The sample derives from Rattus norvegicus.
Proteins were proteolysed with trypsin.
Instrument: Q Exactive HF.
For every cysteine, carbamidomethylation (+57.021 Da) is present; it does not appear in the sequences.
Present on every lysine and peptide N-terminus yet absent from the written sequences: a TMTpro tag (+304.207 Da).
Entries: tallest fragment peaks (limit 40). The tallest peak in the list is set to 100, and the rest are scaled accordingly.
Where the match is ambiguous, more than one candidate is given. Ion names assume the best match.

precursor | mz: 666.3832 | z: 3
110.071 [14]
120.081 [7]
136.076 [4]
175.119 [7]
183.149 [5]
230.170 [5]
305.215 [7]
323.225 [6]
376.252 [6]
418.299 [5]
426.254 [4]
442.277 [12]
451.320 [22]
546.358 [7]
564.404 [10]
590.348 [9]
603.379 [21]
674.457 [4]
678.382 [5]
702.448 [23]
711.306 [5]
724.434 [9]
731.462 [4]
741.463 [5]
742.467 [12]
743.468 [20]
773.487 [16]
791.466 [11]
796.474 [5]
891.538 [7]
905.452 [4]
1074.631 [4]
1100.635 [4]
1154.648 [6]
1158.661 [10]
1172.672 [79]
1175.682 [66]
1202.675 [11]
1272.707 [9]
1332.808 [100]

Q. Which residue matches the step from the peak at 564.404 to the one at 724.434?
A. gap=160.030; residue=cysteine (C) with carbamidomethylation; residue mass=160.031

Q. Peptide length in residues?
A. 13 residues in total.

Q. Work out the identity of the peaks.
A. 451.320 -> y1 +K | 564.404 -> y2 +L | 724.434 -> y3 +C | 418.299 -> b1 +L | 546.358 -> b2 +Q | 603.379 -> b3 +G | 702.448 -> b4 +V | 773.487 -> b5 +A | 1202.675 -> b9 | 674.457 -> a4 | 305.215 -> tag ion

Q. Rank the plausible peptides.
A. LQGVATQAEACLK, probability 0.99

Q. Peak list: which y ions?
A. y1, y2 and y3.

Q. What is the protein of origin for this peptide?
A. E3 ubiquitin-protein ligase TTC3 (Ttc3, D3ZSP7), residues 1661 to 1673.